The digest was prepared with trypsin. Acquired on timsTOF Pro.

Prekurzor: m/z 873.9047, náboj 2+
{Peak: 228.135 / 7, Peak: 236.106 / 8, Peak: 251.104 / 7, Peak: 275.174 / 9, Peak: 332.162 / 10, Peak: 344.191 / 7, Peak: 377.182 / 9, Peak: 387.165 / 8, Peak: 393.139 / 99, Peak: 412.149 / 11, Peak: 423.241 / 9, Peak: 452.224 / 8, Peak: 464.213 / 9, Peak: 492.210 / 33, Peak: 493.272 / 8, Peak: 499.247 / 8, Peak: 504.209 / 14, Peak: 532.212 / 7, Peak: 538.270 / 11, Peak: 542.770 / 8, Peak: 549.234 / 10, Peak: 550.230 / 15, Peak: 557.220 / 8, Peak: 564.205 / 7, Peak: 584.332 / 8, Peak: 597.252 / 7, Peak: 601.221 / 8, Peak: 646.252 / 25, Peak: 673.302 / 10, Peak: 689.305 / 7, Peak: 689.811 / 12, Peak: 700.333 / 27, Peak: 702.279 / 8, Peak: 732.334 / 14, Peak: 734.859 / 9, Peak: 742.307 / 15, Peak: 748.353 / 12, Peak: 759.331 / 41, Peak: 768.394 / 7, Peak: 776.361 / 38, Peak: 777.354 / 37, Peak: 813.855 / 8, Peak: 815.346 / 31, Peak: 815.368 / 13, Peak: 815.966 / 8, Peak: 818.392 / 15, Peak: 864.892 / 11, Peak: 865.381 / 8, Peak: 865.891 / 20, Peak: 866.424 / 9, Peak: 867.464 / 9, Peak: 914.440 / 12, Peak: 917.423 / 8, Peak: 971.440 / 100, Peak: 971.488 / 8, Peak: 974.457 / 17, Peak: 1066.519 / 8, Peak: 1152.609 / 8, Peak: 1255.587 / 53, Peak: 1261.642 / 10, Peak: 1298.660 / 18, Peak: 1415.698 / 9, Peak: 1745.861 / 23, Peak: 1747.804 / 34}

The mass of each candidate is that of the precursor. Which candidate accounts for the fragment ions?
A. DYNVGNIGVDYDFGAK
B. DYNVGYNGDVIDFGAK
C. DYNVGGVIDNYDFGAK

(A)

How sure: very strong
Ions assigned: 275.17 [y3] | 700.33 [y6] | 815.37 [y7] | 914.44 [y8] | 971.44 [y9] | 542.77 [y10^2] | 1255.59 [y12] | 734.86 [y14^2] | 393.14 [b3] | 492.21 [b4] | 549.23 [b5] | 776.36 [b7] | 1066.52 [y10-H2O] | 532.21 [b5-NH3] | 646.25 [b6-NH3] | 759.33 [b7-NH3] | 251.10 [a2] | 464.21 [a4] | 864.89 [parent-H2O^2] | 865.38 [parent-NH3^2] | 228.14 [int(NI)] | 377.18 [int(YNV)]